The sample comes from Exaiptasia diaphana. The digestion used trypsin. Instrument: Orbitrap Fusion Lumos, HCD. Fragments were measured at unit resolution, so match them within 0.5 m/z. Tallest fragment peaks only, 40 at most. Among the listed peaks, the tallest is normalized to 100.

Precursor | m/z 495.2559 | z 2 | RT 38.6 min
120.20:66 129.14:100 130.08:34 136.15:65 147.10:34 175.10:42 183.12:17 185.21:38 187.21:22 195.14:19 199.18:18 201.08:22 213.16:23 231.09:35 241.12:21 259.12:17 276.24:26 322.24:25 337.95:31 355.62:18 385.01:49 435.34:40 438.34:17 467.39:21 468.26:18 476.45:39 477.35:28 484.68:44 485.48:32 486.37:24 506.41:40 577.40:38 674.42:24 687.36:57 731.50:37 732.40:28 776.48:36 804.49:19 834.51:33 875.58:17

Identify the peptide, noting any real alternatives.
EEGPAALFR
Match probability: 0.99

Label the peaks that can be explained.
175.10 = y1 +R, 322.24 = y2 +F, 435.34 = y3 +L, 506.41 = y4 +A, 577.40 = y5 +A, 674.42 = y6 +P, 337.95 = y6^2, 731.50 = y7 +G, 259.12 = b2 +EE, 241.12 = b2-H2O, 231.09 = a2, 120.20 = immonium F